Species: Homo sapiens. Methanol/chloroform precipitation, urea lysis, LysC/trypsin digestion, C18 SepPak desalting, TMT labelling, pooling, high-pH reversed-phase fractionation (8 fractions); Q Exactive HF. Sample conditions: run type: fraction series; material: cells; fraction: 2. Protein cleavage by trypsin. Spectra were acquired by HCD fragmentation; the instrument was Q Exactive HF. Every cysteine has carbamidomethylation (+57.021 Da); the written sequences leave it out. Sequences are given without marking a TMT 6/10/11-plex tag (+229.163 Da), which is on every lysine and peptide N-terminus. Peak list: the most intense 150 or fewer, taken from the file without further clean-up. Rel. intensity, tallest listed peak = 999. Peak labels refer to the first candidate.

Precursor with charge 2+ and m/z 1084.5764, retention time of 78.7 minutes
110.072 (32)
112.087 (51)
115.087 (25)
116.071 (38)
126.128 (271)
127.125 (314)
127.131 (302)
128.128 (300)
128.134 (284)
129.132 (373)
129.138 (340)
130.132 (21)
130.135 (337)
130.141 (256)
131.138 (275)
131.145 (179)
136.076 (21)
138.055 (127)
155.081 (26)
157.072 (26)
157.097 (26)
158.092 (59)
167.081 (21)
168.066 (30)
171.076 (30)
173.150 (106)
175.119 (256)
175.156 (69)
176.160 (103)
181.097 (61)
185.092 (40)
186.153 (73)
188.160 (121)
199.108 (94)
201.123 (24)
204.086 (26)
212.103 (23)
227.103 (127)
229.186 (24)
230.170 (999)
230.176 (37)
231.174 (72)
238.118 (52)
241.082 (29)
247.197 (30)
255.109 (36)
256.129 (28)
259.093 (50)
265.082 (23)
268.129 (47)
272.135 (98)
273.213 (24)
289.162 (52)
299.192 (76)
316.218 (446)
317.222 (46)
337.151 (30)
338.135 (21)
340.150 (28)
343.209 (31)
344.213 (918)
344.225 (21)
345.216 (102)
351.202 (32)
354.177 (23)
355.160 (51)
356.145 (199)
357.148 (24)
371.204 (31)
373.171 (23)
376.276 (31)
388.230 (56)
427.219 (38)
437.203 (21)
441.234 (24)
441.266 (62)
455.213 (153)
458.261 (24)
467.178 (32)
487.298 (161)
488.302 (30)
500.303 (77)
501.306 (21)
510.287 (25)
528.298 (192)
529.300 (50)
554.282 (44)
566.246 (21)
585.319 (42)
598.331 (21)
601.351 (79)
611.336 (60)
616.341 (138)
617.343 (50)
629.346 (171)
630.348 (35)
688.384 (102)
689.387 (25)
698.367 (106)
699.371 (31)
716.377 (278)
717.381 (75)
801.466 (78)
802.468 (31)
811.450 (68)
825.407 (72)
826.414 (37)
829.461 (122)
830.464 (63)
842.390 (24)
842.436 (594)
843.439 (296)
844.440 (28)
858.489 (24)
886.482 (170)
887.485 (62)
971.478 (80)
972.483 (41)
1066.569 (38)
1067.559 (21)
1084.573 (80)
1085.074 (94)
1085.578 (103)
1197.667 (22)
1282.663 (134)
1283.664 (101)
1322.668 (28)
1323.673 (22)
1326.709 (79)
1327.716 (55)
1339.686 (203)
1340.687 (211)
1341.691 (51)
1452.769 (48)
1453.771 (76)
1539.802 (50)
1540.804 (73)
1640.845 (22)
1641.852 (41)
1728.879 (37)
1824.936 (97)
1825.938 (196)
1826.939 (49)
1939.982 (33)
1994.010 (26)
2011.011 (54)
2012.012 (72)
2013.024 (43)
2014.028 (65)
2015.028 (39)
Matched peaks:
* 112.087 = R-NH3 immonium
* 126.128 = reporter
* 127.125 = reporter
* 127.131 = reporter
* 128.128 = reporter
* 128.134 = reporter
* 129.132 = reporter
* 129.138 = reporter
* 130.132 = reporter
* 130.135 = reporter
* 130.141 = reporter
* 131.138 = reporter
* 131.145 = reporter
* 155.081 = internal-GP
* 157.097 = internal-PS-CO
* 158.092 = y1-NH3
* 167.081 = internal-PS-H2O
* 175.119 = y1
* 181.097 = internal-PT-H2O
* 185.092 = internal-PS
* 199.108 = internal-PT
* 201.123 = internal-SL
* 227.103 = internal-EP
* 230.170 = cleaved tag
* 231.174 = cleaved tag+i
* 238.118 = internal-GPT-H2O
* 241.082 = internal-EE-H2O
* 256.129 = internal-GPT
* 259.093 = internal-EE
* 272.135 = y2-NH3
* 289.162 = y2
* 316.218 = a1
* 317.222 = a1+i
* 338.135 = internal-EPE-H2O
* 344.213 = b1
* 345.216 = b1+i
* 356.145 = internal-EPE
* 357.148 = internal-EPE+i
* 371.204 = y3-NH3
* 373.171 = internal-PSTS
* 388.230 = y3
* 441.234 = internal-PTLE
* 441.266 = b2
* 455.213 = internal-PEEV
* 487.298 = y4
* 488.302 = y4+i
* 500.303 = a3
* 501.306 = a3+i
* 510.287 = b3-H2O
* 528.298 = b3
* 529.300 = b3+i
* 554.282 = internal-PEEVV
* 598.331 = y5-H2O
* 601.351 = a4
* 611.336 = b4-H2O
* 616.341 = y5
* 617.343 = y5+i
* 629.346 = b4
* 630.348 = b4+i
* 688.384 = a5
* 689.387 = a5+i
* 698.367 = b5-H2O
* 699.371 = b5-H2O+i
* 716.377 = b5
* 717.381 = b5+i
* 801.466 = a6
* 802.468 = a6+i
* 811.450 = b6-H2O
* 825.407 = y7-NH3
* 826.414 = y7-NH3+i
* 829.461 = b6
* 830.464 = b6+i
* 842.436 = y7
* 843.439 = y7+i
* 844.440 = y7+2i
* 858.489 = a7
* 886.482 = b7
* 887.485 = b7+i
* 971.478 = y8
* 972.483 = y8+i
* 1066.569 = b9-H2O
* 1067.559 = b9-NH3
* 1084.573 = p(2+)
* 1085.074 = p(2+)+i
* 1085.578 = p(2+)+2i
* 1197.667 = b10
* 1282.663 = y11
* 1283.664 = y11+i
* 1322.668 = y12-NH3
* 1323.673 = y12-NH3+i
* 1326.709 = b11
* 1327.716 = b11+i
* 1339.686 = y12
* 1340.687 = y12+i
* 1341.691 = y12+2i
* 1452.769 = y13
* 1453.771 = y13+i
* 1539.802 = y14
* 1540.804 = y14+i
* 1640.845 = y15
* 1641.852 = y15+i
* 1824.936 = y17
* 1825.938 = y17+i
* 1826.939 = y17+2i
* 1994.010 = b17
Ranking:
  NPSTSLGPTLEPEEVVNR (very high)
Mods: only the fixed ones
Molecular formula: C90[13C]4H155N24[15N]O33
Share of listed intensity explained: 87%
Backbone bonds with an ion: 14 of 17
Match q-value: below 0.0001
Source protein: Estradiol 17-beta-dehydrogenase 11 (HSD17B11, Q8NBQ5)
Protein positions: 228-245
Stretches of unproven order: P8-L10, P12-E13